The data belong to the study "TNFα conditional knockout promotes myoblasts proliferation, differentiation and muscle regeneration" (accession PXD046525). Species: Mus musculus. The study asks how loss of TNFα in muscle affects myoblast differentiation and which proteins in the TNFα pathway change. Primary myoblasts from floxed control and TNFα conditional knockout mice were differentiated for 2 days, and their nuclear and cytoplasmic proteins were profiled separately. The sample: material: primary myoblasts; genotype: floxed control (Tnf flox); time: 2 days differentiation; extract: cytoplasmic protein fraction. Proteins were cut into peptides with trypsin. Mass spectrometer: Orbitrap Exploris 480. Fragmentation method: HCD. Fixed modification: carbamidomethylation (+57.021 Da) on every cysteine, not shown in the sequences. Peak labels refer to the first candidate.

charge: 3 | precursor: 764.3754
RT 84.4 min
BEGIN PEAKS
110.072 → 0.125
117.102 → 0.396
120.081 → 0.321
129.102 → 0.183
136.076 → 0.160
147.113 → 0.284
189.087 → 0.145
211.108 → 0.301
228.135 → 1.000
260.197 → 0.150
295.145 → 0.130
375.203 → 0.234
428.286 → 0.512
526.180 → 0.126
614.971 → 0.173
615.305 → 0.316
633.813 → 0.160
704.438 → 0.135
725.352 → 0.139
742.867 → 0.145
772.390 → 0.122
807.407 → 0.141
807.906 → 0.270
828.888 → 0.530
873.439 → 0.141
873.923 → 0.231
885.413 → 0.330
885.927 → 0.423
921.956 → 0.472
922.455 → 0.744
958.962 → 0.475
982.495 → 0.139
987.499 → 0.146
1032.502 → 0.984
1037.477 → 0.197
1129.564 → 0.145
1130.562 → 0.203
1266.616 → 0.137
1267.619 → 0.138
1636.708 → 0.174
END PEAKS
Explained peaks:
- y1, 147.11
- y2, 260.20
- y4, 428.29
- y6, 704.44
- y12^2, 742.87
- y14^2, 828.89
- y16^2, 958.96
- y17^2, 1032.50
- b2, 228.14
- b3, 375.20
- b7, 807.41
- y1-H2O, 129.10
- b2-NH3, 211.11
- internal FF, 295.15
- Imm-F, 120.08
- Imm-Y, 136.08
Best candidate: VQFFIGDLCNQQDLYPALK with a sodium ion in place of a proton (+21.982 Da); the site is not settled (90%)
From protein: Sterol-4-alpha-carboxylate 3-dehydrogenase, decarboxylating (Nsdhl, Q9R1J0); Protein's organism: Mus musculus